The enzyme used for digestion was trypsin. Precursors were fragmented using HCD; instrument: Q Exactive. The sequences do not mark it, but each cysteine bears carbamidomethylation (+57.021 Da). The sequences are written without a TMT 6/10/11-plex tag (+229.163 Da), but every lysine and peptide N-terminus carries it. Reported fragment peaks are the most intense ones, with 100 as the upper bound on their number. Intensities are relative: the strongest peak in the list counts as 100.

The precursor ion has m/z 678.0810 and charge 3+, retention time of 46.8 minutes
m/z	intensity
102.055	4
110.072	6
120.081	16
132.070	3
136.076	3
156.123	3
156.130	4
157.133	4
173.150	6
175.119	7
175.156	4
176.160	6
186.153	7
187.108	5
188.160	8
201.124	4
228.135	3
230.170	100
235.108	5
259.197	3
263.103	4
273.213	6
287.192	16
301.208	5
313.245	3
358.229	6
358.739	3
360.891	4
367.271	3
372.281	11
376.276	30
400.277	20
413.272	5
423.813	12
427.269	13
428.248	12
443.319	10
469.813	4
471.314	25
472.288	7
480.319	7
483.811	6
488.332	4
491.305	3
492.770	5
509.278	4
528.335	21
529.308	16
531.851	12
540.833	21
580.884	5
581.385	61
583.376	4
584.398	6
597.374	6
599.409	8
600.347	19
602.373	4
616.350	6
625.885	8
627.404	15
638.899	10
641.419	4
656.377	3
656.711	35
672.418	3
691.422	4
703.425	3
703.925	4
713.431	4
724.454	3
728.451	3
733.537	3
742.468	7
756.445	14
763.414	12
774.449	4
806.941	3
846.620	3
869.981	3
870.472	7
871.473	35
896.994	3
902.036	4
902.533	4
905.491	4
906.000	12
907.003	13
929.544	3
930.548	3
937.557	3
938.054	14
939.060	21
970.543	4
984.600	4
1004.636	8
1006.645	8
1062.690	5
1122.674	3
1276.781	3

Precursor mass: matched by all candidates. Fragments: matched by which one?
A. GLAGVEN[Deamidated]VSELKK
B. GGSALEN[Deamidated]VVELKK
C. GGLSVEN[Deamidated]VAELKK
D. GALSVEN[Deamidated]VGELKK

GLAGVEN[Deamidated]VSELKK, labeled A. How many b and y ions match? 20 for A, 7 for B, 7 for C and 9 for D.

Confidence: 0.99
Interpreted peaks: 230.170 [whole tag] | 581.385 [y6²⁺] | 871.473 [b7] | 376.276 [y1] | 471.314 [b3] | 528.335 [b4] | 400.277 [b2] | 287.192 [b1] | 627.404 [b5] | 756.445 [b6] | 531.851 [y5²⁺] | 423.813 [y3²⁺] | 372.281 [a2] | 638.899 [y7²⁺] | 443.319 [a3] | 599.409 [a5] | 1062.690 [y5] | 488.332 [y4²⁺] | 102.055 [immonium E] | 970.543 [b8] | 703.925 [y8²⁺ iso1] | 846.620 [y3] | 259.197 [a1] | 703.425 [y8²⁺] | 367.271 [y2²⁺] | 733.537 [y2] | 728.451 [a6] | 228.135 [AGV internal] | 1276.781 [y7]